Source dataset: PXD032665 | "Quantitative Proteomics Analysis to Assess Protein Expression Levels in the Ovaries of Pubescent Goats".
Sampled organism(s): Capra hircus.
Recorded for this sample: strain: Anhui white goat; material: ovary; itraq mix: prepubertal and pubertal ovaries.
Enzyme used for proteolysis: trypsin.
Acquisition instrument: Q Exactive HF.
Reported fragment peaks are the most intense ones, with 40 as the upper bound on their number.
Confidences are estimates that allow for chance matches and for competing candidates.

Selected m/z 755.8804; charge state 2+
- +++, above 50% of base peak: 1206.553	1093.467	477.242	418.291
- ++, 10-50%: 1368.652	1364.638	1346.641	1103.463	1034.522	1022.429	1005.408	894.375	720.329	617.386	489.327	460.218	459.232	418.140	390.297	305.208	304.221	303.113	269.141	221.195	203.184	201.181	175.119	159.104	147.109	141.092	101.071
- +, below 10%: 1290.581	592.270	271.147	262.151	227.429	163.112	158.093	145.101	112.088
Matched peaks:
101.071	immonium Q
112.088	immonium R-17
158.093	y1-17
175.119	y1
262.151	y2
303.113	internal QC(+71.04)
390.297	a1
418.140	internal C(+71.04)QD
418.291	b1
459.232	y4-18
460.218	y4-17
477.242	y4
489.327	b2
592.270	y5
617.386	b3
720.329	y6
894.375	y7
1005.408	y8-17
1022.429	y8
1034.522	b6
1093.467	y9
Sequence: (+304.21)-LAQC(+71.04)QDQSSR, 0.90
Mods: an iTRAQ 8-plex tag on the N-terminus and propionamide on C4
Monoisotopic mass: 1509.7512 Da
Error: -3.3 ppm
Intensity explained: 57%
Order not shown by the fragments: Q7-S8